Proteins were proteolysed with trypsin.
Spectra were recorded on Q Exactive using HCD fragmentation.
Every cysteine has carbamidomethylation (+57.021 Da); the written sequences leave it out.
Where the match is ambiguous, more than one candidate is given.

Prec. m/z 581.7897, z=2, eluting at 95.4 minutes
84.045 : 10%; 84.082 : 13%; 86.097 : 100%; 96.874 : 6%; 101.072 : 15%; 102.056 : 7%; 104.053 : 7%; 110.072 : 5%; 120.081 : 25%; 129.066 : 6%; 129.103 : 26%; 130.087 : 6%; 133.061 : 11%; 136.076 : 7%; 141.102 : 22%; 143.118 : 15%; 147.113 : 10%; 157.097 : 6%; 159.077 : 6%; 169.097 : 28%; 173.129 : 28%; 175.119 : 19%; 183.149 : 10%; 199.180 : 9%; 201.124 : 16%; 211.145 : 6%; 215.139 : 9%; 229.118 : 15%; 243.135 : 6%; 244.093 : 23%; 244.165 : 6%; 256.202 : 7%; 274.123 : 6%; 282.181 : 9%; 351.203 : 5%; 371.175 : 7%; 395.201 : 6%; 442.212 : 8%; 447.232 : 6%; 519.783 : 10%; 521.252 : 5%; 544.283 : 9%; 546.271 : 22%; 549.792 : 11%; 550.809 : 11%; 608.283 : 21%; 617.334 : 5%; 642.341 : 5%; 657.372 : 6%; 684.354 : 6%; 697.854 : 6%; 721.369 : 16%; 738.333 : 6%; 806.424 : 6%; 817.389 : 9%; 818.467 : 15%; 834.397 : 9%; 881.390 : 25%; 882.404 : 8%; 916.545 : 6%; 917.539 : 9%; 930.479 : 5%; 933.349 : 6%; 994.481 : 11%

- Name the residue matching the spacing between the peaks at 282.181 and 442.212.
  The interval measures 160.031 and matches cysteine (C) with carbamidomethylation, residue mass 160.031.

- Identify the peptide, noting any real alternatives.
  APLCISAAM[+15.9949]GR
Assignment confidence: firm, 99%

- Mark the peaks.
  86.097 is imm. L/I | 104.053 is imm. M | 141.102 is a2 | 169.097 is b2 | 175.119 is y1 | 282.181 is b3 | 371.175 is internal PLC | 442.212 is b4 | 521.252 is y5 | 544.283 is y6-CH4SO | 546.271 is y10++ | 549.792 is parent-CH4SO++ | 608.283 is y6 | 657.372 is y7-CH4SO | 721.369 is y7 | 881.390 is y8 | 930.479 is y9-CH4SO | 994.481 is y9

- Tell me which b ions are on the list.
  b2, b3 and b4.

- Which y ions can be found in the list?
  y1, y5, y6, y7, y8, y9 and y10.

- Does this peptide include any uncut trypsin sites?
  Missed sites: 0.

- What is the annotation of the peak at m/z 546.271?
  The m/z 546.271 peak is y10++, meaning the last 10 residues (PLCISAAMGR), charge 2+.